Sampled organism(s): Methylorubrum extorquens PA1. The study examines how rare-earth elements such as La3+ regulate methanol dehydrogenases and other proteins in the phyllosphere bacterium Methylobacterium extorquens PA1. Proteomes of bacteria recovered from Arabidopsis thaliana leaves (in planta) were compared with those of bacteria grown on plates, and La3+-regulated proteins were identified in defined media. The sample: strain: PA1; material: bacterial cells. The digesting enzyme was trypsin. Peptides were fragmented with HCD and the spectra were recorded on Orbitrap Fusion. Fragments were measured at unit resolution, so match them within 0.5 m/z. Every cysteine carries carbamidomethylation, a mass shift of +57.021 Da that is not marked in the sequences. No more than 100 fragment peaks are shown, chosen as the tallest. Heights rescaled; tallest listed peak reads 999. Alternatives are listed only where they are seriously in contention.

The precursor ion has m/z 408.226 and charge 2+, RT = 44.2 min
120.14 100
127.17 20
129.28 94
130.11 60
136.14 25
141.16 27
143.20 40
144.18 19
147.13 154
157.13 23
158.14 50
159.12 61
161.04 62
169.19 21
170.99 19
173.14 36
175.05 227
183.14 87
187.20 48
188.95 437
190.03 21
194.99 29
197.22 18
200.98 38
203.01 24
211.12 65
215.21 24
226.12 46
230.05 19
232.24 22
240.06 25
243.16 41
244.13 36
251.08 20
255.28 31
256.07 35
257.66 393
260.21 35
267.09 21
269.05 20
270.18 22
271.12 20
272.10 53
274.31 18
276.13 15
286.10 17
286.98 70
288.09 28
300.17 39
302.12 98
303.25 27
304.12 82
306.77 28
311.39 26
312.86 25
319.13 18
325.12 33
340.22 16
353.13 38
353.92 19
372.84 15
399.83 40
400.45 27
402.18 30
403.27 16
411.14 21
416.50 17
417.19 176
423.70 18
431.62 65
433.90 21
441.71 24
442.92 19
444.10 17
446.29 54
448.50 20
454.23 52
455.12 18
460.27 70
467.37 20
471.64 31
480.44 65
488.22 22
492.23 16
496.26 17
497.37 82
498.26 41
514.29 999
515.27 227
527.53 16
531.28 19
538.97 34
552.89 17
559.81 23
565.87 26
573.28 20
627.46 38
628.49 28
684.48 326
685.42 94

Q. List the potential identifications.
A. MGLPIER
Assignment confidence: almost certain, 99%

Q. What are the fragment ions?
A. 514.29 (y4) | 188.95 (b2) | 257.66 (y4 2+) | 684.48 (y6) | 175.05 (y1) | 515.27 (y4 M+1) | 417.19 (y3) | 302.12 (b3) | 685.42 (y6 M+1) | 304.12 (y2) | 161.04 (a2)

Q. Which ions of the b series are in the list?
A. b2 and b3.

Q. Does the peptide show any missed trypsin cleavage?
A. Zero.

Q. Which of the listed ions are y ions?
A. y1, y2, y3, y4 and y6.

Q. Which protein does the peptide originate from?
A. Xanthine dehydrogenase family protein molybdopterin-binding subunit (KEC54_20665, A0AAX3WBH9), residues 490 to 496; number of other genes with the same peptide: 5.